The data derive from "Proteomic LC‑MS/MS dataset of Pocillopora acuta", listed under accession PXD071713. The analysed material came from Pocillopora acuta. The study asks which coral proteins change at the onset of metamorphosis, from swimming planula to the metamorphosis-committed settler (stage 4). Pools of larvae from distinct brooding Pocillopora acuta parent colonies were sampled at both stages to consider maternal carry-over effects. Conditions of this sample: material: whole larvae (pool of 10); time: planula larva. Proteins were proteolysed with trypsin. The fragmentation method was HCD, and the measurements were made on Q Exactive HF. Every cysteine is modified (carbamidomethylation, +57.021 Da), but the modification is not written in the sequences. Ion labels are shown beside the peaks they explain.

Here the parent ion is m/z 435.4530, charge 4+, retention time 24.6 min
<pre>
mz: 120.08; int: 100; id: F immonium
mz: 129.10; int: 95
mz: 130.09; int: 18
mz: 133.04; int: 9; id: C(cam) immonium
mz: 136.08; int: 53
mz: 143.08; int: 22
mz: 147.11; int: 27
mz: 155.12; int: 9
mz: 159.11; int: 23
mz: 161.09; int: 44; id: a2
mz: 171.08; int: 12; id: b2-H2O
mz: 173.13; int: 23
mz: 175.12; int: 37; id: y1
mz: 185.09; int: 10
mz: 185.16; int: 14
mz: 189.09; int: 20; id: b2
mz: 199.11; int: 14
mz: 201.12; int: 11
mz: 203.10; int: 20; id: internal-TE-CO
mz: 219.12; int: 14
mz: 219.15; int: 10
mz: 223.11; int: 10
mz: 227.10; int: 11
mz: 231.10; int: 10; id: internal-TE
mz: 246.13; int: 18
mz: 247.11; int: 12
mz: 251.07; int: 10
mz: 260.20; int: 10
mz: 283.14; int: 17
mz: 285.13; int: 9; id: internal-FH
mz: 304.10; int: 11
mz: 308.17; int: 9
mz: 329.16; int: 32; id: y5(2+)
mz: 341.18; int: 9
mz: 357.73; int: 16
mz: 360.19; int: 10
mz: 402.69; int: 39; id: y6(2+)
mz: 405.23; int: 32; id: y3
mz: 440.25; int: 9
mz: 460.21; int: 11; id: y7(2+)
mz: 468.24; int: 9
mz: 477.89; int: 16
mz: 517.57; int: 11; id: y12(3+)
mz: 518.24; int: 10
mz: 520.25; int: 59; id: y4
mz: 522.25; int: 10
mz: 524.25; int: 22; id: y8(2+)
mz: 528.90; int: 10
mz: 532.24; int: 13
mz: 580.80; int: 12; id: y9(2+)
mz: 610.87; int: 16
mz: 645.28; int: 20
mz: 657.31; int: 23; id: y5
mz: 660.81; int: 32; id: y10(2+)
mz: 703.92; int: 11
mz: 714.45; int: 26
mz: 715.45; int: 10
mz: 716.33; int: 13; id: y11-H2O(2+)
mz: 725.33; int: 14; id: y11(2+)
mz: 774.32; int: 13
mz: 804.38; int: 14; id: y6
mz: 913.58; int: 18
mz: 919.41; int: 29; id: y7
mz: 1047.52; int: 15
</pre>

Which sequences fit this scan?
TSTECLKDFHDMVR - 0.99

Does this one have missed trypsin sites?
1 found, after K7.